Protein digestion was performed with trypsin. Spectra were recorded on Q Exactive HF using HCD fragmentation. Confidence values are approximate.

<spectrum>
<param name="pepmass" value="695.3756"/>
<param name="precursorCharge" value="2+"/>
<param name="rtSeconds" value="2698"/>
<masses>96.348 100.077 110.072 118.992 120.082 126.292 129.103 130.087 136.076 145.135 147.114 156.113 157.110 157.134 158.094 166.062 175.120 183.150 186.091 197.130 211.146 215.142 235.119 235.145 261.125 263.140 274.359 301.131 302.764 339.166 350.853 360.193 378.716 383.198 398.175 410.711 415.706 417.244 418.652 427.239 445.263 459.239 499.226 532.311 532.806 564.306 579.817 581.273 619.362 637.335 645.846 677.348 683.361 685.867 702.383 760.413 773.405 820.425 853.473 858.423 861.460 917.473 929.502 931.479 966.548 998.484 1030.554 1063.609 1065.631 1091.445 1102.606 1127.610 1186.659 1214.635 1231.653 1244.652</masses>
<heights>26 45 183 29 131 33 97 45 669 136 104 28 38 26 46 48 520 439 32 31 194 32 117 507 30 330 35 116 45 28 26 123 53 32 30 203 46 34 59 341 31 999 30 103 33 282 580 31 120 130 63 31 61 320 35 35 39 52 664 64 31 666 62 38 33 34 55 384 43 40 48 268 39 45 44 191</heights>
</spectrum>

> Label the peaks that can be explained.
y1 at 175.120; y5 at 683.361; y6 at 820.425; y6²⁺ at 410.711; y7 at 917.473; y7²⁺ at 459.239; y8 at 1030.554; y9 at 1127.610; y9²⁺ at 564.306; y10²⁺ at 645.846; b2 at 263.140; b3 at 360.193; y1-H2O at 157.110; y1-NH3 at 158.094; y5-CH4SO at 619.362; y6-CH4SO²⁺ at 378.716; y7-CH4SO at 853.473; y7-CH4SO²⁺ at 427.239; y9-CH4SO at 1063.609; y9-CH4SO²⁺ at 532.311; y10-NH3²⁺ at 637.335; a2 at 235.145; PL-CO internal at 183.150; PL internal at 211.146; PH internal at 235.119; YP internal at 261.125; Imm-H at 110.072; Imm-Y at 136.076

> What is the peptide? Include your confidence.
1) VYPLPHM[Oxidation]YVVR, 90%

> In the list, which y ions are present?
y1, y5, y6, y7, y8, y9 and y10.

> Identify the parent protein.
Succinate dehydrogenase [ubiquinone] iron-sulfur subunit, mitochondrial (SdhB, P21914), residues 134 to 144.

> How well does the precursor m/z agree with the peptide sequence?
Compared with the calculated m/z (695.3710), the error amounts to +6.6 ppm.

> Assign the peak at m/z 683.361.
m/z 683.361 corresponds to y5, i.e. the last 5 residues (MYVVR), charge 1+.